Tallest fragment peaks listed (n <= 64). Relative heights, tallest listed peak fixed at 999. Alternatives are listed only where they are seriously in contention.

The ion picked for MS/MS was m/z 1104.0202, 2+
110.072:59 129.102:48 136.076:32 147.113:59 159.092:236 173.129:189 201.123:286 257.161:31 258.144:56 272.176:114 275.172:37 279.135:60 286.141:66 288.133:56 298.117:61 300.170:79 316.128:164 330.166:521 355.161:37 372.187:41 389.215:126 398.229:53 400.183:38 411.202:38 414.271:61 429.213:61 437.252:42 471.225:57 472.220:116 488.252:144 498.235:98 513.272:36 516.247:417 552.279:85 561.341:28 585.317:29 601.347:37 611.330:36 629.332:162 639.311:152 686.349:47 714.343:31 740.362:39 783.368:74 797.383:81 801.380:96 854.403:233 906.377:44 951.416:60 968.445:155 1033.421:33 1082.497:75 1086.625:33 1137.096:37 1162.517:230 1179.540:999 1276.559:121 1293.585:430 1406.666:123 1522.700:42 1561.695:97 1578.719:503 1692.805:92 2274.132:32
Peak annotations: {"y(1) +K": 147.113, "y(2) +Q": 275.172, "y(3) +N": 389.215, "y(4) +Y": 552.279, "y(5) +S": 639.311, "y(6) +T": 740.362, "y(7) +G": 797.383, "y(8) +G": 854.403, "y(9) +N": 968.445, "y(10) +N": 1082.497, "y(11) +P": 1179.540, "y(12) +N": 1293.585, "y(13) +I": 1406.666, "y(15) +GD": 1578.719, "b(2) +SL": 201.123, "b(3) +E": 330.166, "b(4) +W": 516.247, "b(5) +I": 629.332, "b(6) +G": 686.349, "b(7) +D": 801.380, "y(1)-18": 129.102, "y(2)-18": 257.161, "y(2)-17": 258.144, "y(3)-17": 372.187, "y(9)-17": 951.416, "y(11)-17": 1162.517, "y(12)-17": 1276.559, "y(15)-17": 1561.695, "b(4)-18": 498.235, "b(7)-18": 783.368, "a(2)": 173.129, "a(4)": 488.252, "internal WI-28": 272.176, "internal IGD": 286.141, "internal EW-28": 288.133, "internal EW-18": 298.117, "internal WI": 300.170, "internal EW": 316.128, "internal GDIN": 400.183, "internal LEW-18": 411.202, "internal LEW": 429.213, "internal WIGD": 472.220, "immonium Y": 136.076, "immonium W": 159.092}
Putative IDs:
* SLEWIGDINPNNGGTSYNQK (secure, 99%)
PTMs: none | Explained intensity: 89% | Backbone bonds with an ion: 18 of 19 | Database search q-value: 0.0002

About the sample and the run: Sample origin: Mus musculus. Conditions of this sample: material: testis; genotype: wild type; treatment: anti-DNALI1 immunoprecipitation; extract: anti-DNALI1 immunoprecipitate; method: Orbitrap Fusion HCD DDA. Cleaved with trypsin. Charge deconvolution was applied to those fragments whose charge was readable.